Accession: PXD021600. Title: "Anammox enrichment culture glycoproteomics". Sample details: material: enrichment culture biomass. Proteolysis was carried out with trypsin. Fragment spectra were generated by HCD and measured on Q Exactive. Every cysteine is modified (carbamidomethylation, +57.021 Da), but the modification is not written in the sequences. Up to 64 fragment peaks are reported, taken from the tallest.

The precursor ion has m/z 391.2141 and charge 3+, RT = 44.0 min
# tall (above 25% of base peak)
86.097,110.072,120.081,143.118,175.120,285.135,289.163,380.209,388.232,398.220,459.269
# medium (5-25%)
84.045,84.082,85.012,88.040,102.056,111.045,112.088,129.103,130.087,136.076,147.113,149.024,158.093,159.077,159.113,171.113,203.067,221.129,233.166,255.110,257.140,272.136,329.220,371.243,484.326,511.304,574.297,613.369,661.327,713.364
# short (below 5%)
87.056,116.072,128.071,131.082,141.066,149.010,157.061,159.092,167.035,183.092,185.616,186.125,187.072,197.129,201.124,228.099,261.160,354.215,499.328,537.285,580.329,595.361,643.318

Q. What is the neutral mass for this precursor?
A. Applying (m/z − 1.00728) × 3 yields 1170.620 Da.

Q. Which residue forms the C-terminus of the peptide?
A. Arginine (R)

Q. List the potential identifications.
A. HFILSDAVNR, very high, 99%

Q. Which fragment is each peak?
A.
86.097 immonium L/I
87.056 immonium N
88.040 immonium D
110.072 immonium H
112.088 immonium R-NH3
120.081 immonium F
143.118 int(AV-CO)
158.093 y1-NH3
159.077 int(DA-CO)
171.113 int(AV)
175.120 y1
187.072 int(DA)
201.124 int(LS)
203.067 int(SD)
233.166 int(FI-CO)
257.140 a2
261.160 int(FI)
272.136 y2-NH3
285.135 b2
289.163 y2
380.209 b3-H2O
388.232 y3
398.220 b3
459.269 y4
511.304 b4
574.297 y5
580.329 b5-H2O
643.318 y6-H2O
661.327 y6
713.364 b6

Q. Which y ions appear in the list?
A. y1, y2, y3, y4, y5 and y6.

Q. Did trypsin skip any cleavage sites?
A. It has none.

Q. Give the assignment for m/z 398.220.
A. m/z 398.220 corresponds to b3, i.e. the first 3 residues (HFI), charge 1+.